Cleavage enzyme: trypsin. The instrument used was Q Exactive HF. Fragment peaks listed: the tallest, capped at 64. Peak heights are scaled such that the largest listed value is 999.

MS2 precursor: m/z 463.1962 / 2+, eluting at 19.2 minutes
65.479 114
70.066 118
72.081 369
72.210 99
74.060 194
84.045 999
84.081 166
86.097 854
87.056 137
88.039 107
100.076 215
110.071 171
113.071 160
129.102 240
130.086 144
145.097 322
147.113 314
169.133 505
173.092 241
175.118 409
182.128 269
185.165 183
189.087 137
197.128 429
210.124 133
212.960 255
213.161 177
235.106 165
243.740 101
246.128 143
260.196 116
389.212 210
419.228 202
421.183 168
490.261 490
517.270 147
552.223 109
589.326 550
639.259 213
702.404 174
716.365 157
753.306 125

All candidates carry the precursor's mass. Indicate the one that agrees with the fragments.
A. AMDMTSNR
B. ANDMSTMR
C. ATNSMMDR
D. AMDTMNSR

It is C, ATNSMMDR. Matched b and y ions: 1 for A, 1 for B, 6 for C and 1 for D.

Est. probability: 99%
Ions assigned: 175.118 -> y1+ | 145.097 -> a2+ | 173.092 -> b2+ | 639.259 -> y5+ | 74.060 -> imm. T | 421.183 -> y3+ | 87.056 -> imm. N | 753.306 -> y6+ | 552.223 -> y4+ | 88.039 -> imm. D